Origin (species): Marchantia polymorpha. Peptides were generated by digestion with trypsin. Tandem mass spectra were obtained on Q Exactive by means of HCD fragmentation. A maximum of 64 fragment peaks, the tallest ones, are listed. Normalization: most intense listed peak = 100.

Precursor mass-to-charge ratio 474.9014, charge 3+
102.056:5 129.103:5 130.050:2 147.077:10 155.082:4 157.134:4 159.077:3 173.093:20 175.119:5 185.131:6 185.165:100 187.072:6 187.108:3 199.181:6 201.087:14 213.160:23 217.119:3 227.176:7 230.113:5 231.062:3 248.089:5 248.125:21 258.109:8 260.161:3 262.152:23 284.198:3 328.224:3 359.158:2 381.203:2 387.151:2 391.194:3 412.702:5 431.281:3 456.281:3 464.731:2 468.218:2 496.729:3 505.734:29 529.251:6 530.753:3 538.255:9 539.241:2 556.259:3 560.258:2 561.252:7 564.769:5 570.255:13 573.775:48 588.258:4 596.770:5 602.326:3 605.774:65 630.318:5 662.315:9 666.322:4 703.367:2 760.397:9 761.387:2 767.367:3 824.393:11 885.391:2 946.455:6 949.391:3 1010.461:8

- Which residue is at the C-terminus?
  R, arginine.

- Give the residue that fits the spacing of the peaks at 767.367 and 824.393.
  The step is 57.026; glycine (G) has residue mass 57.021 and matches it.

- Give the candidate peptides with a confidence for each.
  VIAEGEGTKM(ox)ESR - secure, 99%

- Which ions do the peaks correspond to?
  immonium E 102.056, int(IA-CO) 157.134, int(GT) 159.077, int(AE-CO) 173.093, y1 175.119, int(IA) 185.131, a2 185.165, int(EG) 187.072, int(AE) 201.087, b2 213.160, int(AEG) 258.109, y2 262.152, b3 284.198, int(AEGE) 387.151, y3 391.194, y7^2 412.702, y8-H2O^2 468.218, y9-H2O^2 496.729, y9^2 505.734, y10-CH4SO^2 538.255, y10-H2O^2 561.252, y10^2 570.255, y11-CH4SO^2 573.775, y11-H2O^2 596.770, y5-CH4SO 602.326, y11^2 605.774, y12-CH4SO^2 630.318, y12^2 662.315, y5 666.322, y7-CH4SO 760.397, y6 767.367, y7 824.393, y9-CH4SO 946.455, y9 1010.461